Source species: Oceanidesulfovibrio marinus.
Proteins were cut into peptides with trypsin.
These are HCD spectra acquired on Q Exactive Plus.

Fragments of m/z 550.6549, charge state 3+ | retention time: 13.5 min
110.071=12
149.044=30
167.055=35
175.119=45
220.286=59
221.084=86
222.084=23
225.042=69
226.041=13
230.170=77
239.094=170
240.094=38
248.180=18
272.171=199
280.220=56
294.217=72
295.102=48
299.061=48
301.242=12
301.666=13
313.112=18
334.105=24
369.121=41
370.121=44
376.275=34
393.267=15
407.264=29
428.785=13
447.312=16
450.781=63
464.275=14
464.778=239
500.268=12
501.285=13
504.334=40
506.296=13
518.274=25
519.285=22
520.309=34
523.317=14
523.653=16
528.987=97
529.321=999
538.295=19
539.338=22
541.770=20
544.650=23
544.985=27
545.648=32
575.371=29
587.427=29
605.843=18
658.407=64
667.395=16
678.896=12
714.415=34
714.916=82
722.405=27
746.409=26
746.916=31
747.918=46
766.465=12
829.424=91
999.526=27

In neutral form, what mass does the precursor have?
1648.943 Da, the result of (m/z minus 1.00728) times 3.

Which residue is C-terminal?
The residue is lysine (K).

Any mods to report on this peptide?
Yes, this peptide has a TMT 6/10/11-plex tag on the N-terminus, a TMT 6/10/11-plex tag on K1, oxidation on M5 and a TMT 6/10/11-plex tag on K9.

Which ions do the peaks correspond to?
529.321 p-CH4SO 3+
464.778 b4 2+
230.170 whole tag
294.217 b1 2+
658.407 y5-CH4SO
504.334 y3
376.275 y1
575.371 y4
587.427 b1
407.264 b3 2+
722.405 y5
999.526 y8-CH4SO
544.985 p-H2O 3+ M+1
544.650 p-H2O 3+
538.295 b5 2+
447.312 y2

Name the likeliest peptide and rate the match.
* (+229.16)-K(+229.16)PEDM(+15.99)AGAK(+229.16) - 0.99